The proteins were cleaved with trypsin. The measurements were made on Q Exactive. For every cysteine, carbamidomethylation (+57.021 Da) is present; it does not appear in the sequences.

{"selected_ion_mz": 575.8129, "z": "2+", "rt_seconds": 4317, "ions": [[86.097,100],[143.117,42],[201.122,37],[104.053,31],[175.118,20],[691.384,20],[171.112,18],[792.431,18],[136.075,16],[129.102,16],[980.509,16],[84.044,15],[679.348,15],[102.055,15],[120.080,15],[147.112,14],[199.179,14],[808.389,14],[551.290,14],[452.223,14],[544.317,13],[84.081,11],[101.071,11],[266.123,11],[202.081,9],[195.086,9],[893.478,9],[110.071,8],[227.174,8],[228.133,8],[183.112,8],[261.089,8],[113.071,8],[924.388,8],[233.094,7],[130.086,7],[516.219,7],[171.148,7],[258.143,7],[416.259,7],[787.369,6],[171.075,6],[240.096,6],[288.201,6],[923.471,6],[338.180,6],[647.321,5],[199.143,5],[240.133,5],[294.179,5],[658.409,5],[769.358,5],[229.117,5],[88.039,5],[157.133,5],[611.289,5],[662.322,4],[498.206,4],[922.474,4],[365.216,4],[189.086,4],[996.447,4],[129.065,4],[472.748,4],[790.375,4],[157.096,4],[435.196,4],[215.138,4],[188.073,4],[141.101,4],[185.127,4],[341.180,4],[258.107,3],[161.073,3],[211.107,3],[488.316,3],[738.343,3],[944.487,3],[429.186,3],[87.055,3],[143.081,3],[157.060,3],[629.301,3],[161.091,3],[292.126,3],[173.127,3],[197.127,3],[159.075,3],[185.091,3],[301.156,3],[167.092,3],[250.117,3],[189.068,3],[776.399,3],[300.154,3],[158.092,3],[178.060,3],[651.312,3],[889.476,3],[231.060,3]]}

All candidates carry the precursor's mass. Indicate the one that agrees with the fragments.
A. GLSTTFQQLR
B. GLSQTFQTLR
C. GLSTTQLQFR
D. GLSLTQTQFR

A, i.e. GLSTTFQQLR. Number of matched b and y ions: 10 for A, 6 for B, 7 for C and 7 for D.

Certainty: very strong
Fragment ions: 175.118 [y1], 288.201 [y2], 416.259 [y3], 544.317 [y4], 691.384 [y5], 792.431 [y6], 893.478 [y7], 980.509 [y8], 171.112 [b2], 258.143 [b3], 158.092 [y1-NH3], 240.133 [b3-H2O], 341.180 [b4-H2O], 143.117 [a2], 84.044 [immonium Q-NH3], 86.097 [immonium L/I], 101.071 [immonium Q], 120.080 [immonium F]
Likely interfering peptide: GHAYSITGMEQVNYR/3 at m/z 575.94, with 195.086 [b2], 266.123 [b3], 338.180 [y2], 429.186 [b4], 452.223 [y3], 516.219 [b5], 551.290 [y4], 629.301 [b6], 679.348 [y5], 787.369 [b8], 808.389 [y6], 996.447 [y8]